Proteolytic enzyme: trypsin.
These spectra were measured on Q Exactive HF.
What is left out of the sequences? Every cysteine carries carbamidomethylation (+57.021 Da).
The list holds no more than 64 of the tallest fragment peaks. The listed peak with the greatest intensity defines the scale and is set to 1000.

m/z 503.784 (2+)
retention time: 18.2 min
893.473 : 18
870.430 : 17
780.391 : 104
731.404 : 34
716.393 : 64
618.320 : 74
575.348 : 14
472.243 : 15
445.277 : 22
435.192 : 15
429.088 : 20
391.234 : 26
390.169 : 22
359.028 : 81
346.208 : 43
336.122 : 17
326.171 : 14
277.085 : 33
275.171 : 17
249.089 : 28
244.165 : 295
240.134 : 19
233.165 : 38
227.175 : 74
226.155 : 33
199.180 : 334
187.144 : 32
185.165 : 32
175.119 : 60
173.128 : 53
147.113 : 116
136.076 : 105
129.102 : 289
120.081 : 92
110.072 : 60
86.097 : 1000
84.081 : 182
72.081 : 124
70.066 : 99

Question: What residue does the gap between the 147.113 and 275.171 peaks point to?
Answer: The difference is 128.058, which corresponds to glutamine (Q), residue mass 128.059.

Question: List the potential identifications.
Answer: LLSTM(ox)VAQK
Probability correct: 99%
Alternative assignments: none found

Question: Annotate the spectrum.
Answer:
imm V	72.081
imm K-NH3	84.081
imm L/I	86.097
y1-H2O+	129.102
y1+	147.113
a2+	199.180
b2+	227.175
internal TM(ox)	249.089
y2+	275.171
internal STM(ox)	336.122
y3+	346.208
internal STM(ox)V	435.192
y4+	445.277
y7-CH4SO+	716.393
y7+	780.391
y8+	893.473

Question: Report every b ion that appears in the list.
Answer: b2.